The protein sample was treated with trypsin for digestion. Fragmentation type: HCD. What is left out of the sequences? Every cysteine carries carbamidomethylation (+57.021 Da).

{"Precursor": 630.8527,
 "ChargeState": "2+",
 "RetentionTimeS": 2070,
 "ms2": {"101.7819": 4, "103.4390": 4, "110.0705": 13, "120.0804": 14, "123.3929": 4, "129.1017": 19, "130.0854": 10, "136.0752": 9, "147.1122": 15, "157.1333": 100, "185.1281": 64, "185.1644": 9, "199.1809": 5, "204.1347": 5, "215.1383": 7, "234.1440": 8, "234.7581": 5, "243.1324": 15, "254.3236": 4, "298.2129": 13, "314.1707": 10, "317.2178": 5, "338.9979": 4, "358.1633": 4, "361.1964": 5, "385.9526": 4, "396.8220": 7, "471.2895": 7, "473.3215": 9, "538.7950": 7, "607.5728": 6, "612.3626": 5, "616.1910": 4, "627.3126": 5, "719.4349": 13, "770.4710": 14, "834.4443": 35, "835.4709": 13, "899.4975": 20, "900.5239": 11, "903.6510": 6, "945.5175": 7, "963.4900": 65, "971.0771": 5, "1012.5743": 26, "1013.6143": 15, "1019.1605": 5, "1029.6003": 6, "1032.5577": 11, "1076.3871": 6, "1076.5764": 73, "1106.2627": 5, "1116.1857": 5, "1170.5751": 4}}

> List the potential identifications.
AILEDM(ox)VRLGK, probability 99%

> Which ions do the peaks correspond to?
129.1017 [y1-H2O] | 130.0854 [y1-NH3] | 147.1122 [y1] | 157.1333 [a2] | 185.1281 [b2] | 204.1347 [y2] | 215.1383 [internal-LE-CO] | 243.1324 [internal-LE] | 298.2129 [b3] | 317.2178 [y3] | 358.1633 [internal-LED] | 473.3215 [y4] | 538.7950 [y9++] | 719.4349 [y6] | 834.4443 [y7] | 899.4975 [y8-CH4SO] | 963.4900 [y8] | 1012.5743 [y9-CH4SO] | 1076.5764 [y9]

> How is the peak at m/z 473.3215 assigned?
m/z 473.3215 is due to y4, that is, the last 4 residues (RLGK), charge 1+.